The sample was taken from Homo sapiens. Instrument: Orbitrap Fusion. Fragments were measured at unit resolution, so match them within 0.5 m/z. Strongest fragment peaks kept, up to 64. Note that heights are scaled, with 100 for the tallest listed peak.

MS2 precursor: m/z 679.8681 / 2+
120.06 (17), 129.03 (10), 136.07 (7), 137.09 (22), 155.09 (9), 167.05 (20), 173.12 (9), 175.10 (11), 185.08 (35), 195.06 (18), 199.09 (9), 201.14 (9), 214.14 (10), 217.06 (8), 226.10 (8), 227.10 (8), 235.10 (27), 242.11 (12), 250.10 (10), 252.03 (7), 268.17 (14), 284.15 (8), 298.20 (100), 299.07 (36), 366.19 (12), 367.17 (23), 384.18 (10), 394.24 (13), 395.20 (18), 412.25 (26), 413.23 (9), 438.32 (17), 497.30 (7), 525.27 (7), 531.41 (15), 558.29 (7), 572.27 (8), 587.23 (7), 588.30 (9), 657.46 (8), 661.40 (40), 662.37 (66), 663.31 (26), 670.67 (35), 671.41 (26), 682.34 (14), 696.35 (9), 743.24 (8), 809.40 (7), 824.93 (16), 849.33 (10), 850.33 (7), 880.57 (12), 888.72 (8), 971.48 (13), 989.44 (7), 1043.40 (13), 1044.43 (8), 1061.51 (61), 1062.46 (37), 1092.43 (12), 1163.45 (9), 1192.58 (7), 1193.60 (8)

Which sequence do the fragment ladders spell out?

The precursor at m/z 679.8681, charge 2+, has a neutral mass of 1357.722 Da.

y ions in order from the C-terminus, measured from water plus a proton (19.018):
y 185.08: +166.06 = a stretch that the mass alone does not identify
y 298.20: +113.12 = L/I
y 413.23: +115.03 = D
y 849.33: +436.10 = a stretch that the mass alone does not identify
y 1192.58: +343.25 = a stretch that the mass alone does not identify
Last y -> MH+ (whole peptide): 166.15 = a stretch that the mass alone does not identify

Here is the b series, read from the N-terminus and starting from a proton (1.007):
b 268.17: +267.16 = a stretch that the mass alone does not identify
b 696.35: +428.18 = a stretch that the mass alone does not identify
b 809.40: +113.05 = L/I
b 1061.51: +252.11 = possibly D + H
Difference between MH+ less water and the last b ion: 279.21 = a stretch that the mass alone does not identify

The complement of y 1192.58 lies 101.01 from b 268.17: T
The complement of y 849.33 lies 242.24 from b 268.17: possibly E + L/I, or K/Q + N
The complement of y 849.33 lies 185.94 from b 696.35: possibly W, or A + D, or E + G, or S + V
The complement of y 413.23 lies 137.11 from b 809.40: H

Partial sequence: <166.15>T<242.24><185.94>LHDL<166.06>. L is written for L/I.

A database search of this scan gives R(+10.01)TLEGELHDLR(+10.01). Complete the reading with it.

Gap 166.15 -> R(+10.01) (166.109)
Gap 242.24 -> LE (242.127)
Gap 185.94 -> GE (186.064)
Gap 166.06 -> R(+10.01) (166.109)
The whole peptide comes to 1357.722 Da, against 1357.722 measured.

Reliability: 0.99
Assigned peaks:
167.05: y1-H2O
185.08: y1
250.10: b2-H2O
268.17: b2
284.15: b5++
298.20: y2
395.20: y3-H2O
413.23: y3
531.41: b9++
670.67: precursor-H2O++
696.35: b6
809.40: b7
849.33: y7
850.33: y7 isotope
1061.51: b9
1062.46: b9 isotope
1192.58: y10